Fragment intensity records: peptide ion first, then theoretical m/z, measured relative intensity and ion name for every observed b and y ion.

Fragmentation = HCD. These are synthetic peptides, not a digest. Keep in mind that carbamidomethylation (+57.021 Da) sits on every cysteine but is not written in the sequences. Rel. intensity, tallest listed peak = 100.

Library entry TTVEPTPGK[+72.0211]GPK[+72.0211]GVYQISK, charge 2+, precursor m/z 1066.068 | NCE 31
1. 147.1128: 17% "y1"
2. 203.1026: 22% "b2"
3. 234.1448: 27% "y2"
4. 302.1711: 19% "b3"
5. 347.2289: 20% "y3"
6. 431.2137: 42% "b4"
7. 475.2875: 12% "y4"
8. 528.2664: 13% "b5"
9. 546.3084: 1% "y9++"
10. 569.2930: 2% "b11++"
11. 629.3141: 6% "b6"
12. 638.3508: 23% "y5"
13. 669.3510: 1% "b12++"
14. 674.8772: 4% "y11++"
15. 697.8618: 1% "b13++"
16. 703.3879: 2% "y12++"
17. 726.3668: 2% "b7"
18. 737.4192: 3% "y6"
19. 751.9143: 100% "y13++"
20. 783.3883: 2% "b8"
21. 794.4407: 16% "y7"
22. 802.4381: 16% "y14++"
23. 850.9645: 83% "y15++"
24. 915.4858: 14% "y16++"
25. 949.4989: 1% "b17++"
26. 965.0200: 4% "y17++"
27. 983.5044: 5% "b9"
28. 1040.5259: 2% "b10"
29. 1091.6095: 7% "y9"
30. 1137.5786: 2% "b11"
31. 1148.6310: 48% "y10"
32. 1337.6947: 3% "b12"
33. 1348.7471: 4% "y11"
34. 1405.7686: 6% "y12"
35. 1502.8213: 73% "y13"
36. 1603.8690: 2% "y14"
37. 1700.9218: 31% "y15"

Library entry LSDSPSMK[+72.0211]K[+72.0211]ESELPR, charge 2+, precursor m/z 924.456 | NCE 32
1. 175.1190: 16% "y1"
2. 201.1234: 30% "b2"
3. 272.1717: 100% "y2"
4. 316.1503: 19% "b3"
5. 385.2558: 35% "y3"
6. 403.1823: 23% "b4"
7. 500.2351: 4% "b5"
8. 514.2984: 12% "y4"
9. 565.8062: 8% "y8++"
10. 587.2672: 4% "b6"
11. 601.3304: 49% "y5"
12. 624.2949: 1% "b10++"
13. 631.3265: 4% "y9++"
14. 674.8425: 2% "y10++"
15. 718.3076: 4% "b7"
16. 723.3689: 85% "y11++"
17. 730.3730: 61% "y6"
18. 766.8849: 11% "y12++"
19. 918.4237: 1% "b8"
20. 930.4891: 70% "y7"
21. 1118.5398: 3% "b9"
22. 1130.6052: 55% "y8"
23. 1247.5824: 3% "b10"
24. 1261.6456: 25% "y9"
25. 1334.6144: 1% "b11"
26. 1348.6777: 28% "y10"
27. 1445.7305: 59% "y11"
28. 1463.6570: 1% "b12"
29. 1532.7625: 4% "y12"
30. 1647.7894: 3% "y13"

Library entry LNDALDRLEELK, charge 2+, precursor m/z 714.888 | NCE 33
1. 147.1128: 52% "y1"
2. 228.1343: 21% "b2"
3. 260.1969: 52% "y2"
4. 343.1612: 49% "b3"
5. 389.2395: 7% "y3"
6. 394.2372: 2% "y6++"
7. 414.1983: 9% "b4"
8. 456.2509: 13% "b8++"
9. 518.2820: 7% "y4"
10. 520.7722: 6% "b9++"
11. 527.2824: 5% "b5"
12. 543.8113: 19% "y9++"
13. 585.2935: 5% "b10++"
14. 601.3248: 10% "y10++"
15. 631.3661: 4% "y5"
16. 658.3463: 19% "y11++"
17. 787.4672: 18% "y6"
18. 798.4105: 8% "b7"
19. 902.4942: 18% "y7"
20. 911.4945: 5% "b8"
21. 1015.5782: 16% "y8"
22. 1040.5371: 21% "b9"
23. 1086.6154: 17% "y9"
24. 1169.5797: 100% "b10"
25. 1201.6423: 40% "y10"
26. 1282.6637: 31% "b11"
27. 1315.6852: 12% "y11"

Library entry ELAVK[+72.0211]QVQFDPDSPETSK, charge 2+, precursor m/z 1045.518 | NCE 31
1. 147.1128: 11% "y1"
2. 234.1448: 10% "y2"
3. 243.1339: 13% "b2"
4. 314.1711: 54% "b3"
5. 335.1925: 20% "y3"
6. 413.2395: 21% "b4"
7. 464.2351: 4% "y4"
8. 561.2878: 45% "y5"
9. 613.3555: 18% "b5"
10. 648.3199: 50% "y6"
11. 739.3439: 1% "y13++"
12. 741.4141: 19% "b6"
13. 763.3469: 2% "y7"
14. 839.4020: 15% "y14++"
15. 840.4825: 15% "b7"
16. 860.3996: 100% "y8"
17. 878.4254: 2% "b15++"
18. 888.9362: 1% "y15++"
19. 928.9493: 2% "b16++"
20. 972.4653: 11% "b17++"
21. 975.4266: 34% "y9"
22. 1115.6095: 4% "b9"
23. 1122.4950: 26% "y10"
24. 1250.5536: 23% "y11"
25. 1349.6219: 31% "y12"
26. 1477.6805: 22% "y13"
27. 1529.7482: 5% "b13"
28. 1677.7966: 8% "y14"
29. 1776.8650: 6% "y15"

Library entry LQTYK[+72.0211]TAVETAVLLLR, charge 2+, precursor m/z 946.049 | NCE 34
1. 175.1190: 18% "y1"
2. 242.1499: 42% "b2"
3. 288.2030: 7% "y2"
4. 343.1976: 19% "b3"
5. 401.2871: 8% "y3"
6. 506.2609: 2% "b4"
7. 514.3712: 11% "y4"
8. 613.4396: 7% "y5"
9. 684.4767: 7% "y6"
10. 689.3666: 1% "b12++"
11. 706.3770: 1% "b5"
12. 785.5244: 25% "y7"
13. 878.4618: 1% "b7"
14. 914.5670: 44% "y8"
15. 1013.6354: 39% "y9"
16. 1084.6725: 59% "y10"
17. 1185.7201: 100% "y11"
18. 1385.8362: 44% "y12"
19. 1548.8995: 21% "y13"
20. 1649.9473: 27% "y14"

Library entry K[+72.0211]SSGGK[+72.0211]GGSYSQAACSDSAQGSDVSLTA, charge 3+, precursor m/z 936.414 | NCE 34
1. 191.1026: 100% "y2"
2. 288.1554: 29% "b2"
3. 402.1983: 21% "b8++"
4. 489.2303: 20% "b5"
5. 670.3099: 58% "b13++"
6. 689.3464: 31% "b6"
7. 890.4214: 30% "b9"
8. 965.9078: 71% "b19++"
9. 1053.4847: 25% "b10"
10. 1140.5167: 24% "b11"
11. 1268.5753: 18% "b12"

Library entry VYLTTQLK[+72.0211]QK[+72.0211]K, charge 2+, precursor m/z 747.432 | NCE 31
1. 147.1128: 27% "y1"
2. 263.1390: 100% "b2"
3. 347.2289: 22% "y2"
4. 376.2231: 14% "b3"
5. 458.7767: 2% "y6++"
6. 475.2875: 18% "y3"
7. 477.2708: 5% "b4"
8. 509.3006: 3% "y7++"
9. 510.2922: 5% "b8++"
10. 559.8244: 7% "y8++"
11. 578.3184: 1% "b5"
12. 675.4036: 28% "y4"
13. 697.8981: 1% "y10++"
14. 788.4876: 26% "y5"
15. 819.4611: 1% "b7"
16. 916.5462: 13% "y6"
17. 1017.5939: 38% "y7"
18. 1019.5771: 1% "b8"
19. 1118.6416: 53% "y8"
20. 1231.7256: 30% "y9"
21. 1394.7889: 1% "y10"

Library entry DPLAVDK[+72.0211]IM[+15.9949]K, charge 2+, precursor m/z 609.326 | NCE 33
1. 147.1128: 10% "y1"
2. 213.0870: 85% "b2"
3. 294.1482: 41% "y2"
4. 326.1711: 87% "b3"
5. 397.2082: 60% "b4"
6. 407.2323: 23% "y3"
7. 496.2766: 10% "b5"
8. 551.8124: 4% "y9++"
9. 607.3484: 21% "y4"
10. 611.3035: 2% "b6"
11. 722.3753: 52% "y5"
12. 811.4196: 5% "b7"
13. 821.4437: 75% "y6"
14. 892.4808: 100% "y7"
15. 1005.5649: 31% "y8"

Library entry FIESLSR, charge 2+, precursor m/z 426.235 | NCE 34
1. 175.1190: 26% "y1"
2. 261.1598: 8% "b2"
3. 262.1510: 5% "y2"
4. 375.2350: 4% "y3"
5. 462.2671: 30% "y4"
6. 591.3097: 100% "y5"
7. 704.3937: 17% "y6"